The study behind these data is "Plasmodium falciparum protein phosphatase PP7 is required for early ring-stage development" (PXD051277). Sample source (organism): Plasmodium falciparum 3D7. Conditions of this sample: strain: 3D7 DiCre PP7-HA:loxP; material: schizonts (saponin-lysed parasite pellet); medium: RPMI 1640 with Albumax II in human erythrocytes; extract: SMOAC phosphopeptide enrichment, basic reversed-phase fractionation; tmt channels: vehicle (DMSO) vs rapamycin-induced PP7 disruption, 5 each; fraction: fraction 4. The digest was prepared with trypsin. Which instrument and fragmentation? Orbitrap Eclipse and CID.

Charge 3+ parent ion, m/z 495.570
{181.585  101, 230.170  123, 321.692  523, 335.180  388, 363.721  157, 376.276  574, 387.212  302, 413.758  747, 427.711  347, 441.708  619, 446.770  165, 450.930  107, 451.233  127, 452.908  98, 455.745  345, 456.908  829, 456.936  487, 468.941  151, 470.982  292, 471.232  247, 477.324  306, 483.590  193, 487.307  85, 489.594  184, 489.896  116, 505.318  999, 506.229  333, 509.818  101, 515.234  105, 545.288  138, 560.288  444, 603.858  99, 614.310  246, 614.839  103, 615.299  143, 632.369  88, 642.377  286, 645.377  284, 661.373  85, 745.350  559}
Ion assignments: {"y1 +K[TMT6plex]": 376.276, "y2 +E": 505.318, "y3 +H": 642.377, "y3++": 321.692, "y4++ +M": 387.212, "b3 +[TMT6plex]-NSN": 545.288, "y2-H2O": 487.307, "b4-H3PO4": 614.310, "b5-H3PO4": 745.350, "b6-H3PO4++": 441.708, "b7-H3PO4++": 506.229, "prec-NH3+++": 489.896, "tag ion": 230.170}
Candidate: [TMT6plex]-NSNS[Phospho]MHEK[TMT6plex] [85%]; alternatively [TMT6plex]-NS[Phospho]NSMHEK[TMT6plex] [10%]
These differ only in where the modification sits.
Mods: a TMT 6/10/11-plex tag on the N-terminus, phosphorylation on S4 and a TMT 6/10/11-plex tag on K8; Elemental formula: C52[13C]8H100N15[15N]2O22PS; Source protein: Uncharacterized protein (PF3D7_0217600, O96256); Protein positions: 1019-1026